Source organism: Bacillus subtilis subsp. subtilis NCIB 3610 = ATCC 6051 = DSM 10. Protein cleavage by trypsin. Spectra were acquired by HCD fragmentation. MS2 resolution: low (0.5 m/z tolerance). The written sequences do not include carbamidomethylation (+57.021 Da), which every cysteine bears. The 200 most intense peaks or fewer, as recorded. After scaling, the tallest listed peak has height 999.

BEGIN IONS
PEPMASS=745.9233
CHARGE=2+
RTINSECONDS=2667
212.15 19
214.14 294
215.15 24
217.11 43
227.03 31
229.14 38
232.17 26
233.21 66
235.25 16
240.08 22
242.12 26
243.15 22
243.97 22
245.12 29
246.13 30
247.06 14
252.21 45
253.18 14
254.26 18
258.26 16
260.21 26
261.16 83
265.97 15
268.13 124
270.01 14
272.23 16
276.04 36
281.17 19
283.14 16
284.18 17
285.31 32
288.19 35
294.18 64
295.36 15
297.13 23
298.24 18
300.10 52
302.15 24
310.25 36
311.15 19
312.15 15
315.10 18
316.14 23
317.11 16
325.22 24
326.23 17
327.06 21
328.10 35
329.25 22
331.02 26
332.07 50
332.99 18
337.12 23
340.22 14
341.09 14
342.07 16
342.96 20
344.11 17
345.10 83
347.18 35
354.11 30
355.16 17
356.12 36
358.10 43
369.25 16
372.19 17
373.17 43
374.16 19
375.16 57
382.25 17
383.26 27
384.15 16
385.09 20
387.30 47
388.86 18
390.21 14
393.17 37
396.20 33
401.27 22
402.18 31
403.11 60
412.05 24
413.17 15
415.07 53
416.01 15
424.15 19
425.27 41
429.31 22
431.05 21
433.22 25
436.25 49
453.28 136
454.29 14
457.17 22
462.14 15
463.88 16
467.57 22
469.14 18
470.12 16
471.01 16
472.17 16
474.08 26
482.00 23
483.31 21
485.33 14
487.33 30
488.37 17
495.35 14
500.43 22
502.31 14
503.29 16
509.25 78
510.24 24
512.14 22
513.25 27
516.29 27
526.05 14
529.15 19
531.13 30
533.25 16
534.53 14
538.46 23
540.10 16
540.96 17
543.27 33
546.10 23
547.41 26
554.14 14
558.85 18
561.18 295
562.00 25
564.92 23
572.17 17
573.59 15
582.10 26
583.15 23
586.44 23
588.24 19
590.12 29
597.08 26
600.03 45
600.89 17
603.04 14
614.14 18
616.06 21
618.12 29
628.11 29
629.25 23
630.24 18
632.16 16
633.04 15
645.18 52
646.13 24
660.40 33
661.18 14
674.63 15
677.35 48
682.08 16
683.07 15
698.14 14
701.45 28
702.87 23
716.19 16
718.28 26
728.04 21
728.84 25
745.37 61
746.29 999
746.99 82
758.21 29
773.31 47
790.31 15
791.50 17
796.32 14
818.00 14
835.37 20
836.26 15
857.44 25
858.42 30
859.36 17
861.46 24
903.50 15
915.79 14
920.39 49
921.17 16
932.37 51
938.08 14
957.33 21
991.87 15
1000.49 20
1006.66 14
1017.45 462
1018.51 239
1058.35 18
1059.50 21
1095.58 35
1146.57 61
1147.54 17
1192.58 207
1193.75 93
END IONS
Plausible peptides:
- GLKPYAALSGWSIK (fairly confident)
Modifications: none | Formula: C71H111N17O18 | Theoretical neutral mass: 1489.8293 Da | Precursor error: +1.8 ppm | Share of listed intensity explained: 7% | Cleavages seen: 9 of 13 | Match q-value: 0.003 | Neutral mass: 1489.832 Da
Annotated peaks:
y2 260.21
y3 347.18
y4 533.25
y6 677.35
y8 861.46
y9 932.37
y10 1095.58
y11 1192.58
b7 701.45
b3-H2O 281.17
y11+i 1193.75